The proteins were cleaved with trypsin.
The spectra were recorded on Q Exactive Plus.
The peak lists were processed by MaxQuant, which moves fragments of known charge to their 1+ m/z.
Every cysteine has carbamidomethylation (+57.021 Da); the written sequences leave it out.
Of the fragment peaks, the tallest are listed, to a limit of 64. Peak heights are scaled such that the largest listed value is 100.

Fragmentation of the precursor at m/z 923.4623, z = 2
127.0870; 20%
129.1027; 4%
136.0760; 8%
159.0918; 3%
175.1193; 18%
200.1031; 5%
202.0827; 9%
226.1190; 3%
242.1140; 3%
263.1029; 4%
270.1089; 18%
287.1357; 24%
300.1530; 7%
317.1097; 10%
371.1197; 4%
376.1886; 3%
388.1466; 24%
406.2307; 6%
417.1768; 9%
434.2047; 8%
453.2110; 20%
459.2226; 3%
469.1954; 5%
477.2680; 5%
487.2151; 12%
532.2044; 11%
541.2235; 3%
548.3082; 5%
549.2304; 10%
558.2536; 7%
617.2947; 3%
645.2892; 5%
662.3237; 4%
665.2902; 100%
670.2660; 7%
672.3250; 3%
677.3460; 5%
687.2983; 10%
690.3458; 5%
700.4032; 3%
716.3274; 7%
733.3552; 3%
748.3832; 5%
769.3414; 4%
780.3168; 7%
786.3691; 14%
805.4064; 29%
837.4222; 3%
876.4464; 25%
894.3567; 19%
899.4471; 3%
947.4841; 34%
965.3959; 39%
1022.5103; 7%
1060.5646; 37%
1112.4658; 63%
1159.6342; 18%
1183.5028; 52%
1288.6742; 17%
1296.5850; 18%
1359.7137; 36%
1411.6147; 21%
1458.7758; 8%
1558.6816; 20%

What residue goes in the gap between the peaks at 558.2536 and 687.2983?
Observed 129.0447, residue mass 129.0426, matched to glutamate (E).

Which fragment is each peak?
y1-H2O at 129.1027, internal AAG at 200.1031, b2 at 202.0827, internal VAE at 300.1530, b3 at 317.1097, b4-NH3 at 371.1197, b4 at 388.1466, y4 at 406.2307, a5 at 459.2226, y5 at 477.2680, b5 at 487.2151, b6-NH3 at 541.2235, y6 at 548.3082, b6 at 558.2536, b7-NH3 at 670.2660, y7 at 677.3460, b7 at 687.2983, y8 at 748.3832, b8-NH3 at 769.3414, b8 at 786.3691, y9 at 805.4064, y10 at 876.4464, b9 at 899.4471, y11 at 947.4841, y12 at 1060.5646, y13 at 1159.6342, y14 at 1288.6742, y15 at 1359.7137, y16 at 1458.7758

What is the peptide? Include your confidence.
* NSDAVAEVIAAGAEAASTAK [high, 99%]

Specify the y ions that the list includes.
y4, y5, y6, y7, y8, y9, y10, y11, y12, y13, y14, y15 and y16.

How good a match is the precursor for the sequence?
That is an error of -0.8 ppm, since the calculated m/z is 923.4631.